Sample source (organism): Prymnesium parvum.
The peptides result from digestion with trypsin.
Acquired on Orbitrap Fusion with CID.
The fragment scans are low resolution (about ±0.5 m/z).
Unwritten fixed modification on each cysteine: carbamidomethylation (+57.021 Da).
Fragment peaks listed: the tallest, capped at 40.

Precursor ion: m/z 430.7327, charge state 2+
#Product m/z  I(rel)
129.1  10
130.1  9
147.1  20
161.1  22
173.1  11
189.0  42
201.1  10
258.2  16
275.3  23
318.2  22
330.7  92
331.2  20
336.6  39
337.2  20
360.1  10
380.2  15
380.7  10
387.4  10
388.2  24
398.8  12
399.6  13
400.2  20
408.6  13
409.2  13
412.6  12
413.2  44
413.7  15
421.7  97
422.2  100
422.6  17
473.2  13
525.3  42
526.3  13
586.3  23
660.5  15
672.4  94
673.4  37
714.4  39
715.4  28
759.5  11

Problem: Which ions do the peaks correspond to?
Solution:
147.1 y1
275.3 y2
388.2 y3
525.3 y4
672.4 y5
336.6 y5²⁺
759.5 y6
380.2 y6²⁺
189.0 b2
473.2 b4
586.3 b5
714.4 b6
129.1 y1-H2O
258.2 y2-NH3
318.2 b3-H2O
161.1 a2
422.2 parent-H2O²⁺
526.3 y4+i
673.4 y5+i

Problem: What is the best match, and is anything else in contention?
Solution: {"TSFHIQK": "99%"}